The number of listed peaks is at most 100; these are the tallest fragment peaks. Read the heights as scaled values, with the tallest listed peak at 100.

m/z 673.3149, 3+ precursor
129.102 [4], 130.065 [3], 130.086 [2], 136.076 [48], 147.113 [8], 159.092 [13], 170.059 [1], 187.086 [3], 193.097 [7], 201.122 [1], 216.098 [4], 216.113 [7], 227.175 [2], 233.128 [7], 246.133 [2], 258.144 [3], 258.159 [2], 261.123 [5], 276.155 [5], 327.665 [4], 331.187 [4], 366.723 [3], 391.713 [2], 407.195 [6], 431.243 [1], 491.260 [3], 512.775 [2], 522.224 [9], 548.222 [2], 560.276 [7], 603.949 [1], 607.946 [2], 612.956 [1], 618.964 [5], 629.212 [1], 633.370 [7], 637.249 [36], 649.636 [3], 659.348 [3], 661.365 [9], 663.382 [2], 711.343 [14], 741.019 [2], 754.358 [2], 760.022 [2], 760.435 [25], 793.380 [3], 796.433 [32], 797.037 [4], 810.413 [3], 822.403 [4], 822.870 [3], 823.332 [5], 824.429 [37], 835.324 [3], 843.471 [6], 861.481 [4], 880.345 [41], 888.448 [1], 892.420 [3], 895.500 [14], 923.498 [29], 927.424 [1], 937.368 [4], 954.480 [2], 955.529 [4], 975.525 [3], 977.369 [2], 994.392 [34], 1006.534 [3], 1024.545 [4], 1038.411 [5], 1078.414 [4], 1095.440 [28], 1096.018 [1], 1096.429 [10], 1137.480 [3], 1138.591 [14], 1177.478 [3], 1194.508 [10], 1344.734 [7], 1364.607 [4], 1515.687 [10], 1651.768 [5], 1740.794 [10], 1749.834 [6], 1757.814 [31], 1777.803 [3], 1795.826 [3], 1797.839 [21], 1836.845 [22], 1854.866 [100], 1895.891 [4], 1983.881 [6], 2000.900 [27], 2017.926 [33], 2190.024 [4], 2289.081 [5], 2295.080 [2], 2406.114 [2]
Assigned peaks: none
Ranked matches: no confident match

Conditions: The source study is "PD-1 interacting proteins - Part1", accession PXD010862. Origin (species): Mus musculus. The sample: material: CD4+ effector T cells; extract: Strep-Tactin affinity purification of PD-1 complexes. Protein digestion was performed with trypsin. The instrument used was Orbitrap Fusion Lumos. These are deconvoluted peaks, so an ion of higher charge, the precursor included, can appear at its 1+ m/z.